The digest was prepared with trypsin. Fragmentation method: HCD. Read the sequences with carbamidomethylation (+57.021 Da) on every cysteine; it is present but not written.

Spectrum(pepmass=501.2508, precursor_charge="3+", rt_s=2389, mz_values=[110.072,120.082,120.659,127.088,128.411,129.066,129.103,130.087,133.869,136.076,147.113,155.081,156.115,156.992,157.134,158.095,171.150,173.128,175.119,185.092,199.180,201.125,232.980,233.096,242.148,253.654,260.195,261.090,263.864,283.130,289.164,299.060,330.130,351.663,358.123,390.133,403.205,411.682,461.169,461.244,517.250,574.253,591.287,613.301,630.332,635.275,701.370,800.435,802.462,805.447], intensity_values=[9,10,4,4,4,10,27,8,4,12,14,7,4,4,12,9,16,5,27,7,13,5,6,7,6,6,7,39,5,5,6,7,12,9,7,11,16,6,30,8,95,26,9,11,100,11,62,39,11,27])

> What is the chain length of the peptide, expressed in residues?
Residues: 13.

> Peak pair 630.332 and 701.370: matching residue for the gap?
Observed difference: 71.038. Matching residue: alanine (A). Residue mass: 71.037.

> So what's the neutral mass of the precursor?
1500.731 Da, i.e. (m/z − 1.00728) × 3.

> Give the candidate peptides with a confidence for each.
{"MEEALQVAINNNR": 0.99}

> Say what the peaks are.
y1-NH3+ at 158.095; y1+ at 175.119; a2+ at 233.096; internal LQ at 242.148; b2+ at 261.090; y2+ at 289.164; internal EEA at 330.130; b3+ at 390.133; y3+ at 403.205; b4+ at 461.169; y4+ at 517.250; b5+ at 574.253; y5-NH3+ at 613.301; y5+ at 630.332; y6+ at 701.370; y7+ at 800.435

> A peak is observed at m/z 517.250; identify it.
m/z 517.250 is due to y4+, that is, the last 4 residues (NNNR), charge 1+.

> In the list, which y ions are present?
y1, y2, y3, y4, y5, y6 and y7.